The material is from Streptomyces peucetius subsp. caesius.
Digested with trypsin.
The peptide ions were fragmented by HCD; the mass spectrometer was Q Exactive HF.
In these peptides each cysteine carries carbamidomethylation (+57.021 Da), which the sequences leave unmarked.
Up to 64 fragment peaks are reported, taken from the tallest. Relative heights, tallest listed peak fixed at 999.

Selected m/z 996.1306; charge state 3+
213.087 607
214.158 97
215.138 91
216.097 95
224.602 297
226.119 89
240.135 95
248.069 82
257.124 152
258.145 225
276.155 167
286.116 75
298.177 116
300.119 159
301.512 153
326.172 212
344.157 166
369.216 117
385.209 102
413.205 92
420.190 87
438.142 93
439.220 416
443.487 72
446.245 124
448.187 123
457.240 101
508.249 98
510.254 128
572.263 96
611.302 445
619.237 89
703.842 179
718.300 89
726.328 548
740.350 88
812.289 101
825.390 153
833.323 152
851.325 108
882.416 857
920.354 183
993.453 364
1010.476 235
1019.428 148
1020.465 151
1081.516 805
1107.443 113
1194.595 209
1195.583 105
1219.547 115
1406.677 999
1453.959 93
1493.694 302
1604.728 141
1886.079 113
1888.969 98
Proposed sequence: GFDGASCGVSVSIGAQSPDIAQGVDTAYEK 90%
Mass error: +1.3 ppm | Matched intensity: 75% | Bond coverage: 13 of 29 | Neutral mass: 2985.370 Da | Residues the ladder does not order: G1-A5, S6-V9, S10-S17, P18-D19, E29-K30
Fragment matches:
internal PD	213.087
internal QS	216.097
internal SC	248.069
internal GAQ	257.124
y2-H2O	258.145
y2	276.155
internal SPD	300.119
internal PDI	326.172
internal GAQS	344.157
y7^2	413.205
a5	420.190
y3	439.220
b5	448.187
y4	510.254
y5	611.302
y13^2	703.842
y6	726.328
y7	825.390
b9-H2O	833.323
b9	851.325
y8	882.416
b10-H2O	920.354
y9-NH3	993.453
y9	1010.476
b11-H2O	1019.428
y10	1081.516
y11	1194.595
b13-H2O	1219.547
y13	1406.677
p^2	1493.694
y15-NH3	1604.728